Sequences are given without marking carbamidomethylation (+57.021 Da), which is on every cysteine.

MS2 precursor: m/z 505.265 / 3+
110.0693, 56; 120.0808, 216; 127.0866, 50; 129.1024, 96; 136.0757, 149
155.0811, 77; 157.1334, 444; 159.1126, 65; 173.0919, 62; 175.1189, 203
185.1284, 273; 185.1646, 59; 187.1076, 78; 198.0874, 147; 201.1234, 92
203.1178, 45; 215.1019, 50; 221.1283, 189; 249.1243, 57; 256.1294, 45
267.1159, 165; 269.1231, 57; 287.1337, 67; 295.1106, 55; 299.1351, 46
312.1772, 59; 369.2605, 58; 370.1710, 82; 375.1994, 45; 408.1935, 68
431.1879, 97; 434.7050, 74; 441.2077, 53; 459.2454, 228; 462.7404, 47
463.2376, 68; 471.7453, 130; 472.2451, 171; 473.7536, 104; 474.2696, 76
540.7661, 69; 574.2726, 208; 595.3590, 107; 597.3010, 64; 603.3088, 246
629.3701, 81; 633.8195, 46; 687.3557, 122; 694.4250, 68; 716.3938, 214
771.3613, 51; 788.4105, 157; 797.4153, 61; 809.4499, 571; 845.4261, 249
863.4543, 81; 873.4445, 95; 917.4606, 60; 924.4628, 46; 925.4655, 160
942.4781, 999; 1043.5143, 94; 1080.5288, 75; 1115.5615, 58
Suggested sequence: LAGSAATPGTIDFHR (prob. 99%)
Modifications: none; Calculated monoisotopic mass: 1512.7685 Da; Matched intensity: 46%; Backbone bonds with an ion: 9 of 14; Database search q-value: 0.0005; Precursor neutral mass: 1512.773 Da; Termini: one end was not made by the enzyme
Peak annotations:
110.0693  immonium H
120.0808  immonium F
127.0866  internal PG-CO
155.0811  internal PG
157.1334  a2+
173.0919  internal AT
175.1189  y1+
185.1284  b2+
256.1294  internal TPG
287.1337  internal AGSA
312.1772  y2+
459.2454  y3+
462.7404  y8-H2O++
471.7453  y8++
574.2726  y4+
687.3557  y5+
788.4105  y6+
845.4261  y7+
924.4628  y8-H2O+
942.4781  y8+

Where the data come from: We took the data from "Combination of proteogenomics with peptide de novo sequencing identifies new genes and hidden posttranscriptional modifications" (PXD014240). The sample was obtained from Sordaria macrospora. Sample details: strain: R19027 (wild type); genotype: wild type; genome: PRJNA391581; material: mycelium; time: 7 days; medium: BMM liquid medium; method: trypsin digestion, pH 8. The proteins underwent trypsin digestion.